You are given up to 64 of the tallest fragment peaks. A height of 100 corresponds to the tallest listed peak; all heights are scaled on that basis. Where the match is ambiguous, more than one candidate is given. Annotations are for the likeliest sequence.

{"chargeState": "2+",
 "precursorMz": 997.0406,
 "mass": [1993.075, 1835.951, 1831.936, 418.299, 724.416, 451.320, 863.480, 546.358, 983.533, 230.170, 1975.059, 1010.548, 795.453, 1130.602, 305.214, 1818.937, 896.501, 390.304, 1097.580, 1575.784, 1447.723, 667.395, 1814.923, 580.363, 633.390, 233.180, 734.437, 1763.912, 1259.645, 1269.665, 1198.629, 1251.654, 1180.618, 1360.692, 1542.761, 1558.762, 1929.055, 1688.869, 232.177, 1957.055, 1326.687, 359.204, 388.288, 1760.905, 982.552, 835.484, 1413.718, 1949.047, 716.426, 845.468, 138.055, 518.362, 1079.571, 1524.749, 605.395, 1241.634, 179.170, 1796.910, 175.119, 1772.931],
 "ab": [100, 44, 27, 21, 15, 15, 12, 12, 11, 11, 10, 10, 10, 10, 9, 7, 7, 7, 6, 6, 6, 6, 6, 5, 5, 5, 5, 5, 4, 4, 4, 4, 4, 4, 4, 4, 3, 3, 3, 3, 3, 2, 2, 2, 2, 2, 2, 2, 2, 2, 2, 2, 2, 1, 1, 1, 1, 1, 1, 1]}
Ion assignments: y1 +K(tmtpro) (451.320) | y2 +E (580.363) | y3 +S (667.395) | y4 +G (724.416) | y5 +A (795.453) | y6 +T (896.501) | y7 +S (983.533) | y8 +F (1130.602) | y9 +E (1259.645) | y10 +T (1360.692) | y11 +S (1447.723) | y12 +Q (1575.784) | b1 +(tmtpro)-L (418.299) | b2 +Q (546.358) | b3 +S (633.390) | b4 +T (734.437) | b5 +E (863.480) | b6 +F (1010.548) | b7 +S (1097.580) | b8 +T (1198.629) | b9 +A (1269.665) | b10 +G (1326.687) | b11 +S (1413.718) | b12 +E (1542.761) | y9-H2O (1241.634) | y12-NH3 (1558.762) | b4-H2O (716.426) | b5-H2O (845.468) | b7-H2O (1079.571) | b8-H2O (1180.618) | b9-H2O (1251.654) | b12-H2O (1524.749) | a1 (390.304) | a2 (518.362) | a3 (605.395) | a5 (835.484) | a6 (982.552) | p (1993.075) | intact tag (305.214)
Putative peptide: (tmtpro)-LQSTEFSTAGSEK(tmtpro), 0.99
Modifications: a TMTpro tag on the N-terminus and a TMTpro tag on K13 | Precursor error: +0.3 ppm | Explained intensity: 70% | Bonds covered: 12 of 12 | Source protein: Dematin (DMTN, A0A9F5N100) | Location: 314-326 | Protein's organism: Python bivittatus | Residues the ladder does not order: none

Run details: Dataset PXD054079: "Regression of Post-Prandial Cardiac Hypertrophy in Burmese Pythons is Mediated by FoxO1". Taxonomy: Python bivittatus. The proteins were cleaved with trypsin. Tandem mass spectra were obtained on Q Exactive HF-X. Fragment peaks have been charge-reduced to 1+ wherever their charge could be determined.